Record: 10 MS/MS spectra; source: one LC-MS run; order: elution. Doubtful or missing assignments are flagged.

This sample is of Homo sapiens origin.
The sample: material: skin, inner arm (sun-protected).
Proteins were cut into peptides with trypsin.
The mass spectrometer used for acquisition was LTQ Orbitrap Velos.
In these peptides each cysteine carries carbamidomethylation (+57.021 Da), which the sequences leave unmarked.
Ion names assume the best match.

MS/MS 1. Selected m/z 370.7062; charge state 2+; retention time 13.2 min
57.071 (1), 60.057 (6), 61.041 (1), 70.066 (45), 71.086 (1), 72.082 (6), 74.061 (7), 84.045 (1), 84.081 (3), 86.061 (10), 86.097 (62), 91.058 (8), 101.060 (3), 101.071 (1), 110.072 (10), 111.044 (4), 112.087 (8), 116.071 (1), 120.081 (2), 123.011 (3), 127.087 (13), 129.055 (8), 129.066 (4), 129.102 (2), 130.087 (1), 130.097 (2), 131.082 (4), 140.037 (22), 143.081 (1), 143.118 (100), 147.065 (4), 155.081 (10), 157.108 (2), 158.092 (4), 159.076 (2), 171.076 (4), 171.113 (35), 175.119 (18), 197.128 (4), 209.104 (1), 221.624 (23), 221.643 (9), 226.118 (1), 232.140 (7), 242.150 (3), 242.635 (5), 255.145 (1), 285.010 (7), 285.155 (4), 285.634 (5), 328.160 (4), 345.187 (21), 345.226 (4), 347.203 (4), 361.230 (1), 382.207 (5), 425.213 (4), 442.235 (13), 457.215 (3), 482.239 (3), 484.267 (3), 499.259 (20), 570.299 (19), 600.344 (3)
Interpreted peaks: P immonium 70.066 | L/I immonium 86.097 | internal AG-CO 101.071 | R-NH3 immonium 112.087 | internal GP-CO 127.087 | internal AG 129.066 | internal P[Oxidation]G-CO 143.081 | a2 143.118 | internal GP 155.081 | y1-H2O 157.108 | y1-NH3 158.092 | internal P[Oxidation]G 171.076 | b2 171.113 | y1 175.119 | y4²⁺ 221.624 | internal AGP 226.118 | y2 232.140 | b3 242.150 | y3-NH3 328.160 | y3 345.187 | y4-NH3 425.213 | y4 442.235 | y5-NH3 482.239 | y5 499.259 | y6 570.299
Matches:
- GLAGPP[Oxidation]GR (confidence 0.75)
- something else (confidence 0.25)

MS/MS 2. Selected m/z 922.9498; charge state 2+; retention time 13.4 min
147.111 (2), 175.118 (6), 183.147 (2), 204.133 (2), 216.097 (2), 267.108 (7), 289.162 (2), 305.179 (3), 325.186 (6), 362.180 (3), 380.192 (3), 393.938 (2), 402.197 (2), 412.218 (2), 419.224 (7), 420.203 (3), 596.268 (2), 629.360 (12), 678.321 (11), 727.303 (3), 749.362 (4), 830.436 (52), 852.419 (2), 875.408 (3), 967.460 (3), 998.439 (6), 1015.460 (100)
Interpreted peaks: no ion series assigned
Matches: unassigned

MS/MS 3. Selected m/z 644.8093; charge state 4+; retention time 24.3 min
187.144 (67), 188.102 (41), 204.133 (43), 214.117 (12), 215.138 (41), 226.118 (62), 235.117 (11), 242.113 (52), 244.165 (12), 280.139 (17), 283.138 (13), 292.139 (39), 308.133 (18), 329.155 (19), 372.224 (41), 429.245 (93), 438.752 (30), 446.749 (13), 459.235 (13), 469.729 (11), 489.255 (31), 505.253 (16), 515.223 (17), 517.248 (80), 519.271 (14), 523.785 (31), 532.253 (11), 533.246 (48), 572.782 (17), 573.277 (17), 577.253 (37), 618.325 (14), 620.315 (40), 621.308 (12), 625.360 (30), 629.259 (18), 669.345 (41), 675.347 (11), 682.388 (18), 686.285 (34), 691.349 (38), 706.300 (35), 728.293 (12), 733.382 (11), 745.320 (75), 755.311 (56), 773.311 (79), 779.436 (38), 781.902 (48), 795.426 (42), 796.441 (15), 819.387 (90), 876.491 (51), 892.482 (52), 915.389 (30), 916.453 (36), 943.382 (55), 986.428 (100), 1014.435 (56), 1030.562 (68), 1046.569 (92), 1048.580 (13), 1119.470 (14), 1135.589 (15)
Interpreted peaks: y2 204.133 | internal GAP 226.118 | internal P[Oxidation]GA 242.113 | internal GAPG 283.138 | internal PGH 292.139 | internal GHP[Oxidation] 308.133 | b3 329.155 | y4 372.224 | y5 429.245 | y10²⁺ 438.752 | y17³⁺ 489.255 | b5 515.223 | internal PGAPGH 517.248 | y12²⁺ 523.785 | y7 625.360 | b6 629.259 | y15²⁺ 669.345 | y8 682.388 | b7 686.285 | y17²⁺ 733.382 | a8 745.320 | b8-H2O 755.311 | b8 773.311 | y9 779.436 | y18²⁺ 781.902 | y10 876.491 | a10 915.389 | b10 943.382 | a11 986.428 | b11 1014.435 | y12 1046.569
Matches:
- GDRGENGSP[Oxidation]GAPGAPGHP[Oxidation]GPPGPVGPAGK (confidence 0.45)
- GDRGENGSP[Oxidation]GAPGAPGHPGPP[Oxidation]GPVGPAGK (confidence 0.15)
- GDRGENGSP[Oxidation]GAPGAP[Oxidation]GHPGPPGPVGPAGK (confidence 0.10)
- something else (confidence 0.30)
The site of the modification is ambiguous.

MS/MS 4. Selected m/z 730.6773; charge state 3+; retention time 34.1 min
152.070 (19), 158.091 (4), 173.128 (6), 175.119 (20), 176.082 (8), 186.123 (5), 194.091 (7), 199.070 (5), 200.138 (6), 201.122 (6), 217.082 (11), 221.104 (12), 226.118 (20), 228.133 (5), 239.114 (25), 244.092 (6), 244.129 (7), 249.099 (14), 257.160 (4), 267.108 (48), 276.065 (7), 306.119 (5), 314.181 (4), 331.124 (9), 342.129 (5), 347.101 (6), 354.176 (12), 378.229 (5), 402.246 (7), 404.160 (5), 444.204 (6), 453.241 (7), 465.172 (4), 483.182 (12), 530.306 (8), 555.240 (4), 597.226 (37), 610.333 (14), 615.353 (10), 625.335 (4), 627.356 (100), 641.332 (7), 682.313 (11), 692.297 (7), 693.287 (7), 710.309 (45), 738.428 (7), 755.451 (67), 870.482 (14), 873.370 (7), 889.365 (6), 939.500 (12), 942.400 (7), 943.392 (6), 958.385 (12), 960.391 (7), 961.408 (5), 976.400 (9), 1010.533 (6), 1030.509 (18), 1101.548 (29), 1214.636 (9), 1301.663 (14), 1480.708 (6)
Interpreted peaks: no ion series assigned
Matches: no confident match

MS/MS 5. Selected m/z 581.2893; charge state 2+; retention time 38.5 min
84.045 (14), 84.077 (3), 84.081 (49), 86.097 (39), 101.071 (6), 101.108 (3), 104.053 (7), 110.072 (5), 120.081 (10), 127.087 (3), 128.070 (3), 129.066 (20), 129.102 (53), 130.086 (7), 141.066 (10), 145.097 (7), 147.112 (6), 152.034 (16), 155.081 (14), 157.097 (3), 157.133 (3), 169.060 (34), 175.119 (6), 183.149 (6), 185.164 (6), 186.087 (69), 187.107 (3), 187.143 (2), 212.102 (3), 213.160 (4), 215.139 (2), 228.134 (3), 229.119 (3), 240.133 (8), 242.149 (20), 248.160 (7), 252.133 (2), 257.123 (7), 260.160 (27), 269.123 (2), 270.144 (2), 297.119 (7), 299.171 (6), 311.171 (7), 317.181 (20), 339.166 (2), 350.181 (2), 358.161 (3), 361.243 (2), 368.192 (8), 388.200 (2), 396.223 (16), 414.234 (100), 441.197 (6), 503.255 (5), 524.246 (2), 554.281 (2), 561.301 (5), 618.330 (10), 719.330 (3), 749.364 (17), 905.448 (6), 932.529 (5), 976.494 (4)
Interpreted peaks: Q-NH3 immonium 84.045 | K-NH3 immonium 84.081 | Q immonium 101.071 | K immonium 101.108 | M immonium 104.053 | F immonium 120.081 | internal PG-CO 127.087 | internal AG 129.066 | y1-H2O 129.102 | y1-NH3 130.086 | y1 147.112 | internal PG 155.081 | internal GV 157.097 | b2-NH3 169.060 | b2 186.087 | internal AGV 228.134 | y2-H2O 242.149 | b3 257.123 | y2 260.160 | b4-NH3 297.119 | y3-H2O 299.171 | y3 317.181 | y4-H2O 396.223 | y4 414.234 | y5 561.301 | y6 618.330 | y7 749.364 | y9 905.448 | y10 976.494
Matches:
- GQAGVMGFPGP[Oxidation]K (confidence 0.90)
Modifications: oxidation on P11
Calculated monoisotopic mass: 1160.5648 Da
Error: -0.7 ppm
From protein: Collagen alpha-1(I) chain (COL1A1, P02452)

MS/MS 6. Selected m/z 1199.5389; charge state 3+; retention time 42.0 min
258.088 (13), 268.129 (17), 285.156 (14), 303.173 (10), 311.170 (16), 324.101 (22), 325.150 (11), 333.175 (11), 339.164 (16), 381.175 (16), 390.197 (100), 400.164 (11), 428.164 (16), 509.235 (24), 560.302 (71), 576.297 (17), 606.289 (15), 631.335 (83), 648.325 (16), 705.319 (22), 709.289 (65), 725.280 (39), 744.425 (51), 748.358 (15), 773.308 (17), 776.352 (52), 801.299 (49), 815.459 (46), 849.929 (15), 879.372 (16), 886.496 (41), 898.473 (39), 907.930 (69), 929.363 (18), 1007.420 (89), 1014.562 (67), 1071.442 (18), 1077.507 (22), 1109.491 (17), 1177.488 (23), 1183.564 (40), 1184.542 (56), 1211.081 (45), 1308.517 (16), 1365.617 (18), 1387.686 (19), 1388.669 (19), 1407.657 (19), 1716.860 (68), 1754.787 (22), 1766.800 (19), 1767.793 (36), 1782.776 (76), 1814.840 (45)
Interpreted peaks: internal P[Oxidation]GP 268.129 | internal GVGA 285.156 | internal GPP[Oxidation]G 325.150 | y3 333.175 | internal PP[Oxidation]GA 339.164 | internal P[Oxidation]GPP[Oxidation] 381.175 | y4 390.197 | internal P[Oxidation]GPP[Oxidation]GA 509.235 | y6 560.302 | y7 631.335 | b8 709.289 | y8 744.425 | y9 815.459 | b10 879.372 | y10 886.496 | y20²⁺ 907.930 | b11 1007.420 | y12 1014.562 | b13 1177.488 | y16 1387.686 | b20 1782.776 | y20 1814.840
Matches:
- GSEGSPGHP[Oxidation]GQP[Oxidation]GPP[Oxidation]GPP[Oxidation]GAP[Oxidation]GPCCGGVGAAAIAGIGGEK (confidence 0.30)
- something else (confidence 0.70)

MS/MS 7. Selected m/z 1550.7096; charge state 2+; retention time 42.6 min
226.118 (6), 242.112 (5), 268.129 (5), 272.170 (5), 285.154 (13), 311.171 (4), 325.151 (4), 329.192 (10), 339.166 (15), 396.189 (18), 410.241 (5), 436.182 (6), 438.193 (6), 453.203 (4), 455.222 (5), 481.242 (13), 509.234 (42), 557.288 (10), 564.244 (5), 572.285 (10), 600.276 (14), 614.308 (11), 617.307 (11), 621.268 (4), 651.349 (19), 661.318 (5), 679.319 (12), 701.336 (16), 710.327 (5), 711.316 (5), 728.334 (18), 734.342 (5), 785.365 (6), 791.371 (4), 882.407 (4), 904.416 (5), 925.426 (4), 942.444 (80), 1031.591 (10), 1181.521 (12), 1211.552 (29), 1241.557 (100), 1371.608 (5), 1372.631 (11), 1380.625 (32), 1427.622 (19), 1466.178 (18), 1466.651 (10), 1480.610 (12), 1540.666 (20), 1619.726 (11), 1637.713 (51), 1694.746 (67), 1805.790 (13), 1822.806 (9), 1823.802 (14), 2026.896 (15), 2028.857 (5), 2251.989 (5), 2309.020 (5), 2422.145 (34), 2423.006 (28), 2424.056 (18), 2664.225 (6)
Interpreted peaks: internal PQ 226.118 | internal P[Oxidation]GA 242.112 | internal P[Oxidation]GP 268.129 | y2 272.170 | internal GPP[Oxidation]G 325.151 | y3 329.192 | internal PP[Oxidation]GA 339.166 | internal P[Oxidation]GPQ 396.189 | internal P[Oxidation]GPP[Oxidation]GA 509.234 | y5 557.288 | internal P[Oxidation]GPQGF 600.276 | y6 614.308 | b8-H2O 661.318 | y7 701.336 | y10-NH3 925.426 | y10 942.444 | y25²⁺ 1211.552 | y13 1241.557 | y29-H2O²⁺ 1371.608 | y29²⁺ 1380.625 | y15 1427.622 | y16 1540.666 | y17-H2O 1619.726 | y17 1637.713 | y18 1694.746 | y19-NH3 1805.790 | y19 1822.806 | y19 iso1 1823.802 | y21 2026.896 | y23 2251.989 | y24 2309.020
Matches:
- GLP[Oxidation]GPP[Oxidation]GAP[Oxidation]GPQGFQGPP[Oxidation]GEP[Oxidation]GEP[Oxidation]GASGPMGPR (confidence 0.70)
- GLP[Oxidation]GP[Oxidation]PGAP[Oxidation]GPQGFQGPP[Oxidation]GEP[Oxidation]GEP[Oxidation]GASGPMGPR (confidence 0.05)
- something else (confidence 0.25)
The site of the modification is ambiguous.

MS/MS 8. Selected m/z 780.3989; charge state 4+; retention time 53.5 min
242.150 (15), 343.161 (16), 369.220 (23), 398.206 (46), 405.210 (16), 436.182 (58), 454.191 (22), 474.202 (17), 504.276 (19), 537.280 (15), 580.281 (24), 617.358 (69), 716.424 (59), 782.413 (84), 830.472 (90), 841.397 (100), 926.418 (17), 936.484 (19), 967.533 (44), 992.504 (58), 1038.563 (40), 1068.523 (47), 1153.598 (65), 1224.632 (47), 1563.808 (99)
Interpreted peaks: internal IQ 242.150 | internal PTSG 343.161 | y3 405.210 | y4 504.276 | y5 617.358 | y6 716.424 | y14²⁺ 782.413 | y7 830.472 | y8 967.533 | y9 1038.563 | y10 1153.598 | y11 1224.632 | y14 1563.808
Matches:
- VIQPTSGM[Oxidation]IGSLSMHPELAN[Deamidated]AHNVIVTER (confidence 0.35)
- VIQPTSGMIGSLSM[Oxidation]HPELAN[Deamidated]AHNVIVTER (confidence 0.30)
- VIQP[Oxidation]TSGMIGSLSMHPELAN[Deamidated]AHNVIVTER (confidence 0.20)
- something else (confidence 0.15)
The site of the modification is ambiguous.
From protein: Desmoglein-1 (DSG1, Q02413)

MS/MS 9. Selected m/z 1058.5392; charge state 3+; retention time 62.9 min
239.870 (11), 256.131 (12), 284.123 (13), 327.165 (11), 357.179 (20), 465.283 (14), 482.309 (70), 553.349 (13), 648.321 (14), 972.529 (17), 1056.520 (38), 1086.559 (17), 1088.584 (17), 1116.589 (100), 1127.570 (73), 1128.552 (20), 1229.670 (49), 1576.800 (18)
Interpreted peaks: internal PAS 256.131 | y4-NH3 465.283 | y4 482.309 | y5 553.349 | b13²⁺ 648.321 | y10 972.529 | b10 1056.520 | y12 1116.589 | b11 1127.570 | y13 1229.670
Matches:
- SPRPPATAYDAPASAFGSSLLGSGGSAFAPPLR (confidence 0.90)
Modifications: none
Calculated monoisotopic mass: 3172.5942 Da
Error: +0.5 ppm
From protein: RelA-associated inhibitor (PPP1R13L, Q8WUF5)

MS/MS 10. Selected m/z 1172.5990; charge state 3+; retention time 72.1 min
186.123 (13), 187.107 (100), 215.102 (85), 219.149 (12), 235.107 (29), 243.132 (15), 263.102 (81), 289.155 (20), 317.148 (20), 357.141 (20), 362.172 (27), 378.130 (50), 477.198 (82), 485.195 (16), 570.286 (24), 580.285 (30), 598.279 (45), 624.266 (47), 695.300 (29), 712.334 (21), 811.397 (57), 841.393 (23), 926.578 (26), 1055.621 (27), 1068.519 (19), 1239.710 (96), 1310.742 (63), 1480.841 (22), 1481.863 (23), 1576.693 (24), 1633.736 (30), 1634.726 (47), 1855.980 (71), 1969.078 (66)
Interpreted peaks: a2 187.107 | b2 215.102 | internal FD-CO 235.107 | internal FD 263.102 | internal PGSD 357.141 | b3 362.172 | b4 477.198 | internal PGSDQ 485.195 | internal PGSDQL 598.279 | b5 624.266 | y9 926.578 | y10 1055.621 | y12 1239.710 | y13 1310.742 | y15 1480.841 | y18 1855.980
Matches:
- DVFDFIPGSDQLNVISCQGLAPSQ[Deamidated]GRPGLSLVK (confidence 0.90)
Modifications: deamidation on Q24
Calculated monoisotopic mass: 3514.7766 Da
Error: -0.4 ppm
From protein: Collagen alpha-1(VI) chain (COL6A1, P12109)